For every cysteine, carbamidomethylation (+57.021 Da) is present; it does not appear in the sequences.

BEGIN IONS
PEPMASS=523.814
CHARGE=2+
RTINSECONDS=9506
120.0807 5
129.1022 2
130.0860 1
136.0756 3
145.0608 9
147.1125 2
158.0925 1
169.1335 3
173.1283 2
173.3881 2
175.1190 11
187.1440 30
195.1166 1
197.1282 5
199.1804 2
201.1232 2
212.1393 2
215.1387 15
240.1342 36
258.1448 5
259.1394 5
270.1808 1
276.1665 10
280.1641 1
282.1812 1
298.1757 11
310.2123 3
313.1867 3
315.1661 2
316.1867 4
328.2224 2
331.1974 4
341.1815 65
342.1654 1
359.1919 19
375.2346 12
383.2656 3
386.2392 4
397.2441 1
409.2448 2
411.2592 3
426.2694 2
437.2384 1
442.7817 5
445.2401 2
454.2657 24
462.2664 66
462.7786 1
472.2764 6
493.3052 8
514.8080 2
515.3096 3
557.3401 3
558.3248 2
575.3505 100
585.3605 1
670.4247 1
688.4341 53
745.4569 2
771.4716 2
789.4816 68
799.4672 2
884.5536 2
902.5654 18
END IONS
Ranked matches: {"[+43.0058]-TLTLLSVTR": "90%"}
PTMs: carbamylation on the N-terminus; Molecular formula: C45H83N13O15; Theoretical neutral mass: 1045.6132 Da; Bond coverage: 8 of 8
Fragment matches: {"575.3505": "y5", "789.4816": "y7", "462.2664": "y4", "341.1815": "b3-H2O", "688.4341": "y6", "240.1342": "b2-H2O", "187.1440": "internal-LT-CO", "454.2657": "b4-H2O", "359.1919": "b3", "902.5654": "y8", "215.1387": "internal-LT", "375.2346": "y3", "175.1190": "y1", "276.1665": "y2", "145.0608": "b1", "472.2764": "b4", "258.1448": "b2", "442.7817": "y8-H2O^2", "197.1282": "internal-LT-H2O", "259.1394": "y2-NH3", "331.1974": "a3", "386.2392": "y7-H2O^2", "310.2123": "internal-LTL-H2O", "557.3401": "y5-H2O", "515.3096": "prec-H2O^2 M+1", "514.8080": "prec-H2O^2", "201.1232": "internal-LS", "173.1283": "internal-LS-CO", "884.5536": "y8-H2O", "445.2401": "y4-NH3", "328.2224": "internal-LTL", "558.3248": "y5-NH3", "670.4247": "y6-H2O", "158.0925": "y1-NH3", "585.3605": "b5"}

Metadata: Sample details: organism: human gut microbiota; material: fecal microbes (stool). Proteins were proteolysed with trypsin. Instrument used: Orbitrap Fusion. Fragmentation used: HCD.